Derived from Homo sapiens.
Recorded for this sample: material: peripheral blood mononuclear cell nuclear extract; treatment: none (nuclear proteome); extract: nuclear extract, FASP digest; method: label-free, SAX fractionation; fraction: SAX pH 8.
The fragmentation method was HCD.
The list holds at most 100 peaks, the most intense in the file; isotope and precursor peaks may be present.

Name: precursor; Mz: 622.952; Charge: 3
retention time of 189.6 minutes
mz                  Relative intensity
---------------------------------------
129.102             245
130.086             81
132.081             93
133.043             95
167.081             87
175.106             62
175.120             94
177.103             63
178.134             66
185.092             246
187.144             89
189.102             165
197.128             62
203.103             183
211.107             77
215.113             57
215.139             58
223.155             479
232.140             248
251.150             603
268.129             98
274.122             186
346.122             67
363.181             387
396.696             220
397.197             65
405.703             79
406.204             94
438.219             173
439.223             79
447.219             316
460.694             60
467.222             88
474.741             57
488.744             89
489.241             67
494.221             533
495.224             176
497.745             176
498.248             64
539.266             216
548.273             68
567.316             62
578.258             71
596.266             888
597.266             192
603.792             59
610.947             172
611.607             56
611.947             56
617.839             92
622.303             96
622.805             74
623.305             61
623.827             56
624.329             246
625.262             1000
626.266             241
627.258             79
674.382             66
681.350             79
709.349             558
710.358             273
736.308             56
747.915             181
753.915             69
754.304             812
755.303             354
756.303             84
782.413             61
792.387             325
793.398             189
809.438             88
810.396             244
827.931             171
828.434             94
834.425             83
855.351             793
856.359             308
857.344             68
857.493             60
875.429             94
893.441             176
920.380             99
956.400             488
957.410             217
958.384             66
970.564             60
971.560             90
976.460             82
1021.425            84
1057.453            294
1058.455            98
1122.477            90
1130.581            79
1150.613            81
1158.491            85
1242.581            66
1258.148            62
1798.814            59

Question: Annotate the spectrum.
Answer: internal-TT-CO 175.11; y1 175.12; internal-TT-H2O 185.09; internal-LT-CO 187.14; internal-LT-H2O 197.13; internal-TT 203.10; y2-NH3 215.11; internal-LT 215.14; a2 223.16; y2 232.14; b2 251.15; internal-SEE 346.12; y3 363.18; b7-H2O²⁺ 396.70; b7-H2O²⁺ M+1 397.20; b7²⁺ 405.70; b8-H2O²⁺ 447.22; b4 467.22; y4 494.22; y4 M+1 495.22; b9-H2O²⁺ 497.75; b9-H2O²⁺ M+1 498.25; b10-H2O²⁺ 548.27; b5-H2O 578.26; b5 596.27; b5 M+1 597.27; y5 625.26; y5 M+1 626.27; b6 709.35; b6 M+1 710.36; y6 754.30; y6 M+1 755.30; y6 M+2 756.30; b7-H2O 792.39; b7 810.40; y7 855.35; y7 M+1 856.36; b8-H2O 893.44; y8 956.40; y8 M+1 957.41; y9 1057.45; y9 M+1 1058.46; y10 1158.49; b11 1242.58

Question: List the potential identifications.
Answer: HISEELTTTTEMMMGR, almost certain, 99%